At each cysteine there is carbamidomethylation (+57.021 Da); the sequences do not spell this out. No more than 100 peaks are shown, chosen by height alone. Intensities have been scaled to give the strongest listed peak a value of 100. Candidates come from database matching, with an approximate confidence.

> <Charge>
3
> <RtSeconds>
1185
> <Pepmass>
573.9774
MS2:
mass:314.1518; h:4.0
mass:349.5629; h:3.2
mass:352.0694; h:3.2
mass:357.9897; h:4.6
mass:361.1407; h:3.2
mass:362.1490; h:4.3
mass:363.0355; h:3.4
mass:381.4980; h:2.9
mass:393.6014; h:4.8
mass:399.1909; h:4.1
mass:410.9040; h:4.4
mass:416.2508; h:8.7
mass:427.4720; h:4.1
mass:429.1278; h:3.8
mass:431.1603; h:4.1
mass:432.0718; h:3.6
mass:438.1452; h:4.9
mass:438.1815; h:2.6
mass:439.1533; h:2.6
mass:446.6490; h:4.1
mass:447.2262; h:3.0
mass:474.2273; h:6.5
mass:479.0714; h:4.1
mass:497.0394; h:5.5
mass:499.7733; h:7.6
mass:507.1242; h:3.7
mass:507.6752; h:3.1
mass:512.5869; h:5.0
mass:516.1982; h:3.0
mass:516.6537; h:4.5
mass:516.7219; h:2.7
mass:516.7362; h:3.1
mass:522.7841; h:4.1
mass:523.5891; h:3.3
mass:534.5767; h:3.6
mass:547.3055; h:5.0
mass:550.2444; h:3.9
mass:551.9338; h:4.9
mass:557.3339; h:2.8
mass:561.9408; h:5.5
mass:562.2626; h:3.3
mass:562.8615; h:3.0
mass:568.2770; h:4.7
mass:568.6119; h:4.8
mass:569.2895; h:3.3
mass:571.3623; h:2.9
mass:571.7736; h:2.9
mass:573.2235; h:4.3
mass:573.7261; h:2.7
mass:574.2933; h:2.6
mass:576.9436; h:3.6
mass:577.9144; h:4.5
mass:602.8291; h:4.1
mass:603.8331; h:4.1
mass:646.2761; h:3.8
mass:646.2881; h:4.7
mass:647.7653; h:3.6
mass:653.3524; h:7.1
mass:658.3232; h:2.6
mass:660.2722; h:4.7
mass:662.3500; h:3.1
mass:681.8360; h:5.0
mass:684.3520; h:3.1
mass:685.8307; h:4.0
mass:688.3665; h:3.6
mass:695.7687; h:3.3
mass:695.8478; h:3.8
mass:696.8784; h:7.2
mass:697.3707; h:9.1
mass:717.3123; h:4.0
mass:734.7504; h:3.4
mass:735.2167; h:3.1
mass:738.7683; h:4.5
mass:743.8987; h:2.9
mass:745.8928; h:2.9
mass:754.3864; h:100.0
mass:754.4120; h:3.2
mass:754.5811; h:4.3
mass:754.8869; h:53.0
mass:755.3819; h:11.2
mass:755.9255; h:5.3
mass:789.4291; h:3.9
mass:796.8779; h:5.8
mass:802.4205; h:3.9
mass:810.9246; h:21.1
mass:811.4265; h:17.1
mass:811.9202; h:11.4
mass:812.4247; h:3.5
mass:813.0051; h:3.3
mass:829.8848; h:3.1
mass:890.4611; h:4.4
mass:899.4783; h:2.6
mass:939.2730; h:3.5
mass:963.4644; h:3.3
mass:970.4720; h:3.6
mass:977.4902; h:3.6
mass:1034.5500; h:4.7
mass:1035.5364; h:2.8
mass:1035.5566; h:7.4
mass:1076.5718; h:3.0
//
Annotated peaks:
m/z 416.2508: y4+
m/z 602.8291: y11++
m/z 653.3524: y12++
m/z 688.3665: y13-NH3++
m/z 696.8784: y13++
m/z 754.3864: y14++
m/z 754.8869: y14++ isotope
m/z 755.3819: y14++ 2nd isotope
m/z 802.4205: y15-NH3++
m/z 810.9246: y15++
m/z 811.4265: y15++ isotope
m/z 1034.5500: y9+
m/z 1076.5718: b10+
Peptide: VIDSTGIFKDVEPATK
Match probability: 0.99
Mods: none
Mass error: +0.8 ppm
Bonds covered: 8 of 15
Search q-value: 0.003
From protein: Glyceraldehyde-3-phosphate dehydrogenase (DAPK24_000430, A0AAV5QXE4)
Protein's organism: Pichia kluyveri
Specificity: one end was not made by the enzyme
Stretches of unproven order: G6-I7, F8-D10, V11-E12, P13-K16

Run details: Species listed for the study: Pichia kudriavzevii and Pichia kluyveri. The study examines the physiological strategies by which native Pichia yeasts antagonise the grey mould fungus Botrytis cinerea. Proteomes of Pichia kluyveri and Pichia kudriavzevii grown in mono-culture were profiled by label-free proteomics; only one run per species is deposited here. Recorded for this sample: material: cells from culture; treatment: mono-culture. enzyme=trypsin. Acquired on timsTOF Pro.